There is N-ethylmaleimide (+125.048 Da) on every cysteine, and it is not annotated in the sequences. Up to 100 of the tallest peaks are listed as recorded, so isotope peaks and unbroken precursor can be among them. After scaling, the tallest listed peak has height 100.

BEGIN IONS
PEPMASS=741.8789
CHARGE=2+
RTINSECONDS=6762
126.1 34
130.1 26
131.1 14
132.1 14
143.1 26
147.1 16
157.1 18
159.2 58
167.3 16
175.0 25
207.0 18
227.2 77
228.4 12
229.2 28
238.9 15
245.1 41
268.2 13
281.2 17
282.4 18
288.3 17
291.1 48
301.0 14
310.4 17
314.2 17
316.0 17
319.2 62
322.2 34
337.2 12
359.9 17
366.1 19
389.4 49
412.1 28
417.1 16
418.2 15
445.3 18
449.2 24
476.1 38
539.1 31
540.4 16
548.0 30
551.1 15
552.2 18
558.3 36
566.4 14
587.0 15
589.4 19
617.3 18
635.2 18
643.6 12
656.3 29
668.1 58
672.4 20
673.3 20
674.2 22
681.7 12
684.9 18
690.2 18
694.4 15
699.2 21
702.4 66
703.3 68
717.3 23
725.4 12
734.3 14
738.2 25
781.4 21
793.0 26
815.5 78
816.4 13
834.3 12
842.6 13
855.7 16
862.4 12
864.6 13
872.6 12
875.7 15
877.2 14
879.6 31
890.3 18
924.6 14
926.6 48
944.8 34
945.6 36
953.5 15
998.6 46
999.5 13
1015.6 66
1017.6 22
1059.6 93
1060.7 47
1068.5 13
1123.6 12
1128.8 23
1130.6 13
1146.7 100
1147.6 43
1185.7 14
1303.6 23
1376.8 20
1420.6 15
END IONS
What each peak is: 175.0 is y1, 389.4 is y3, 476.1 is y4, 589.4 is y5, 702.4 is y6, 815.5 is y7, 944.8 is y8, 1059.6 is y9, 1146.7 is y10, 337.2 is b2, 539.1 is b4, 668.1 is b5, 781.4 is b6, 157.1 is y1-H2O, 319.2 is b2-H2O, 816.4 is y7 13C, 1060.7 is y9 13C, 1147.6 is y10 13C
Candidate: [+42.0106]-M[+15.9949]FSDEILLSLTR
How sure: 70%
Precursor neutral mass: 1481.743 Da

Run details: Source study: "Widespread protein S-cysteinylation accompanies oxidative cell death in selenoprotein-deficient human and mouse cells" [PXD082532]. Species listed for the study: Homo sapiens and Mus musculus. The study asks whether disrupting selenocysteine metabolism upstream of GPX4 drives oxidative cell death, measuring protein S-cysteinylation. PSTK-knockout human HT-1080 cells and Txnrd1-knockout mouse Pfa1 cells were treated with or without buthionine sulfoximine to deplete glutathione, in the presence of liproxstatin-1, and cysteinylated, NEM-capped and unmodified cysteines were quantified in the same run. Sample conditions: extract: in-gel tryptic digest. Digestion protease: trypsin. Recorded with HCD fragmentation (instrument: Orbitrap Fusion Lumos). The fragment scans are low resolution (about ±0.5 m/z).